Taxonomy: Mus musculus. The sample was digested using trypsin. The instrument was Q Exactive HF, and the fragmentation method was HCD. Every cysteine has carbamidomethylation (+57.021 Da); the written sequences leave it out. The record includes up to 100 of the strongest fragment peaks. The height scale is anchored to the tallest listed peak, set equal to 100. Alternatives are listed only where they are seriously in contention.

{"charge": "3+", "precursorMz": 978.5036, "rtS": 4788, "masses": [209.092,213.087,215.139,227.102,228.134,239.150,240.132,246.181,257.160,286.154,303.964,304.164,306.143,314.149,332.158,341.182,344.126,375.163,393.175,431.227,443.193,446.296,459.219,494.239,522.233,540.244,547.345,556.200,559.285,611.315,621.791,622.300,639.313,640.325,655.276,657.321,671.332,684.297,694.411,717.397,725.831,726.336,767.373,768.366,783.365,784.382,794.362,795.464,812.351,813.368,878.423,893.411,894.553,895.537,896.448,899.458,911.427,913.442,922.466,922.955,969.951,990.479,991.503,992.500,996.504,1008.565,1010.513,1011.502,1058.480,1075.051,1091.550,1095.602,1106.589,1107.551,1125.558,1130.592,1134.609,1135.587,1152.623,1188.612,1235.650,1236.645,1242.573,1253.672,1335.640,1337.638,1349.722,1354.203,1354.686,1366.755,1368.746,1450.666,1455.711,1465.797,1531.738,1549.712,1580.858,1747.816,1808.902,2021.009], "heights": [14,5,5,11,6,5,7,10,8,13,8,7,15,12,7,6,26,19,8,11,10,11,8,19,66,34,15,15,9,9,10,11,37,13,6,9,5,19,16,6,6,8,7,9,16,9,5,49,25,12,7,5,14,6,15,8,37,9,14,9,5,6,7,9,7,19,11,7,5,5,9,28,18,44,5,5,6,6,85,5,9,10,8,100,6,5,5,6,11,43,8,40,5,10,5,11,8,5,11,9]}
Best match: EPPSFVQKPDPMDVLTGSNVTFTSIVK
P(correct): 0.99
Mods: none
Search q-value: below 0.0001
Protein match: Titin (Ttn, A2ASS6)
Residues: 8661-8687
Taxon: Mus musculus
Precursor neutral mass: 2932.489 Da
Order taken from the database: E1-P2, P3-F5, P11-M12, D13-V14, N19-V20, S24-I25, V26-K27
Peak labels: y2+ 246.18 | y4+ 446.30 | y5+ 547.35 | y6+ 694.41 | y7+ 795.46 | y9+ 1008.57 | y10+ 1095.60 | y11+ 1152.62 | y12+ 1253.67 | y13+ 1366.76 | y15+ 1580.86 | y19+ 2021.01 | y20++ 1075.05 | y22++ 1188.61 | y25++ 1354.20 | b2+ 227.10 | b6+ 657.32 | b9+ 1010.51 | b10+ 1125.56 | b14++ 784.38 | y4-NH3++ 215.14 | y11-H2O+ 1134.61 | y11-NH3+ 1135.59 | y12-H2O+ 1235.65 | y12-NH3+ 1236.65 | y13-NH3+ 1349.72 | y21-NH3++ 1130.59 | b2-H2O+ 209.09 | b3-H2O+ 306.14 | b4-H2O+ 393.18 | b5-H2O+ 540.24 | b6-H2O+ 639.31 | b7-H2O+ 767.37 | b7-NH3+ 768.37 | b8-NH3+ 896.45 | b10-H2O+ 1107.55 | b12-H2O+ 1335.64 | b13-H2O+ 1450.67 | b13-H2O++ 725.83 | b13-NH3++ 726.34 | b14-H2O+ 1549.71 | b17-NH3++ 911.43 | PD internal 213.09 | VQ internal 228.13 | QK internal 257.16 | PSF-H2O internal 314.15 | PSF internal 332.16 | KPD internal 341.18 | DPM internal 344.13 | PSFV internal 431.23 | PMDV internal 443.19 | PSFVQ internal 559.29 | PDPMDV internal 655.28